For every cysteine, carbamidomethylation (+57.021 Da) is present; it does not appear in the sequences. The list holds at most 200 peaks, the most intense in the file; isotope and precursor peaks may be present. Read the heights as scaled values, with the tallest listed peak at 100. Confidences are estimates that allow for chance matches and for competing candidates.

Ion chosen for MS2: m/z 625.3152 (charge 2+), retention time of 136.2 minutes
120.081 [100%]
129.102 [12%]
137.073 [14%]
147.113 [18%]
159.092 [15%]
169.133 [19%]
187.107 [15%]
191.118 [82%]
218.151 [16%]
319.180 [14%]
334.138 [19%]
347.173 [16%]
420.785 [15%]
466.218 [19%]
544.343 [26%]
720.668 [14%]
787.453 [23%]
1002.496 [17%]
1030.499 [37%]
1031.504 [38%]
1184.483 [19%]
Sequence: AFDEGWGGVIAK
Certainty: near certain
PTMs: none | Error: +1.6 ppm | Bond coverage: 6 of 11 | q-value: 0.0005 | Organism: Physcomitrium patens | Measured neutral mass: 1248.616 Da
Peak annotations: 120.081 (Imm-F) | 129.102 (y1-H2O) | 147.113 (y1) | 159.092 (Imm-W) | 191.118 (a2) | 218.151 (y2) | 334.138 (b3) | 544.343 (y6) | 787.453 (y8) | 1031.504 (y10)

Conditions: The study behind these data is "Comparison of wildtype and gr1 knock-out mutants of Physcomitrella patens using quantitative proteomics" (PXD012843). The sample was prepared from Physcomitrium patens. Recorded for this sample: material: protonema; treatment: high light; time: 1 h; mixed genotypes: wild type background (plastid roGFP2 sensor line) and gr1 knockout. For digestion, trypsin was used. Fragmentation: HCD; instrument: Q Exactive.